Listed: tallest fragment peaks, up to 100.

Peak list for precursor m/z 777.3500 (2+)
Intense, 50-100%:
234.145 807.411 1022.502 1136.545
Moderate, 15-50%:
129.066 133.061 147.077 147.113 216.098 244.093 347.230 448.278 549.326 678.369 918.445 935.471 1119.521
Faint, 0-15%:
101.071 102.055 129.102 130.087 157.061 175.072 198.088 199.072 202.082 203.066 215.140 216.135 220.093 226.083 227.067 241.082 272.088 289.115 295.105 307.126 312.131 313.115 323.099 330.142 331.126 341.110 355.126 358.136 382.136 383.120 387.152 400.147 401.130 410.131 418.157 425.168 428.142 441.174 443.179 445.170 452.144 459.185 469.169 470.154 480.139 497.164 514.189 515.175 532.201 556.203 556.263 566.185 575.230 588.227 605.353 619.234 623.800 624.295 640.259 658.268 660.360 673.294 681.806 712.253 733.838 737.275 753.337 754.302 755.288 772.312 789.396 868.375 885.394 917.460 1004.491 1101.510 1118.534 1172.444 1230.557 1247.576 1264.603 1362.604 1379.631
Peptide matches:
* SSN(+0.98)QNSQEETTISK | 95%
Modified residues: deamidation on N3
Elemental formula: C60H100N18O30
Intensity explained: 79%
Residues whose order the peaks leave open: none
Marked peaks:
| m/z | ion |
|---|---|
| 147.113 | y_1+ |
| 234.145 | y_2+ |
| 347.230 | y_3+ |
| 448.278 | y_4+ |
| 549.326 | y_5+ |
| 678.369 | y_6+ |
| 807.411 | y_7+ |
| 935.471 | y_8+ |
| 1022.502 | y_9+ |
| 1136.545 | y_10+ |
| 1264.603 | y_11+ |
| 1379.631 | y_12+ |
| 733.838 | y_13++ |
| 175.072 | b_2+ |
| 418.157 | b_4+ |
| 532.201 | b_5+ |
| 619.234 | b_6+ |
| 129.102 | y_1-H2O+ |
| 130.087 | y_1-NH3+ |
| 216.135 | y_2-H2O+ |
| 660.360 | y_6-H2O+ |
| 789.396 | y_7-H2O+ |
| 917.460 | y_8-H2O+ |
| 918.445 | y_8-NH3+ |
| 1004.491 | y_9-H2O+ |
| 1118.534 | y_10-H2O+ |
| 1119.521 | y_10-NH3+ |
| 1247.576 | y_11-NH3+ |
| 623.800 | y_11-H2O++ |
| 624.295 | y_11-NH3++ |
| 1362.604 | y_12-NH3+ |
| 681.806 | y_12-NH3++ |
| 157.061 | b_2-H2O+ |
| 272.088 | b_3-H2O+ |
| 400.147 | b_4-H2O+ |
| 401.130 | b_4-NH3+ |
| 514.189 | b_5-H2O+ |
| 515.175 | b_5-NH3+ |
| 147.077 | a_2+ |
| 198.088 | internal-SQ-H2O |
| 202.082 | internal-NS |
| 203.066 | internal-SN(+0.98) |
| 215.140 | internal-TI |
| 216.098 | internal-SQ |
| 244.093 | internal-N(+0.98)Q |
| 312.131 | internal-QNS-H2O |
| 313.115 | internal-SN(+0.98)Q-H2O |
| 330.142 | internal-QNS |
| 331.126 | internal-SN(+0.98)Q |
| 358.136 | internal-N(+0.98)QN |
| 387.152 | internal-QEE |
| 445.170 | internal-SN(+0.98)QN |
| 459.185 | internal-NSQE |
| 101.071 | imm(Q) |
| 102.055 | imm(E) |

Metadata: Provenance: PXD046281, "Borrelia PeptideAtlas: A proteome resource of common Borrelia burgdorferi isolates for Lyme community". Sample origin: Borreliella burgdorferi. Sample conditions: run type: fraction series; strain: B31-5A4; extract: total proteome, high pH reversed-phase fractionation; fraction: fraction 3.